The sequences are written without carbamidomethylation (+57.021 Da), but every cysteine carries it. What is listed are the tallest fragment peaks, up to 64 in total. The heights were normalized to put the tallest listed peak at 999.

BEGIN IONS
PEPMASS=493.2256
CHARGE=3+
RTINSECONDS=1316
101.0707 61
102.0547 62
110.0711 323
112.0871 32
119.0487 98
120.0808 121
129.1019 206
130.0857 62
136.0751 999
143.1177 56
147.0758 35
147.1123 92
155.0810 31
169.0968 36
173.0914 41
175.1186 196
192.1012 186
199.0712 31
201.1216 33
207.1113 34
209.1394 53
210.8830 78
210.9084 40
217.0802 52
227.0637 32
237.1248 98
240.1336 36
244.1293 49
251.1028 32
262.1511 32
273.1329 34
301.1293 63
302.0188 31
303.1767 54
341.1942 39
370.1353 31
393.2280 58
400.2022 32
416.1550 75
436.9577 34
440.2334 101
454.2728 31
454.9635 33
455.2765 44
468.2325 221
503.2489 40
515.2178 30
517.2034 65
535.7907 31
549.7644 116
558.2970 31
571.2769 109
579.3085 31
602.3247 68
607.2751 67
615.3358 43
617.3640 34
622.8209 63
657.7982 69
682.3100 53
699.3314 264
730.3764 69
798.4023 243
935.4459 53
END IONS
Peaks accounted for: 101.0707 = Q immonium; 110.0711 = H immonium; 112.0871 = R-NH3 immonium; 136.0751 = Y immonium; 175.1186 = y1; 199.0712 = int. TD-H2O; 217.0802 = int. TD; 237.1248 = a2; 273.1329 = int. YH-CO; 301.1293 = int. YH; 303.1767 = y2; 416.1550 = int. DYH; 440.2334 = y3; 468.2325 = y7++; 517.2034 = int. TDYH; 549.7644 = y8++; 571.2769 = y4; 607.2751 = y9++; 657.7982 = y10++; 682.3100 = y5-NH3; 699.3314 = y5; 798.4023 = y6; 935.4459 = y7
First choice: YTDYHVQMHQR - secure, 99%
PTMs: none
Precursor error: -1.3 ppm
Matched intensity: 60%
Cleavages seen: 10 of 10
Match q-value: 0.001
Observed mass: 1476.655 Da

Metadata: Digest: trypsin. Instrument: Q Exactive HF-X.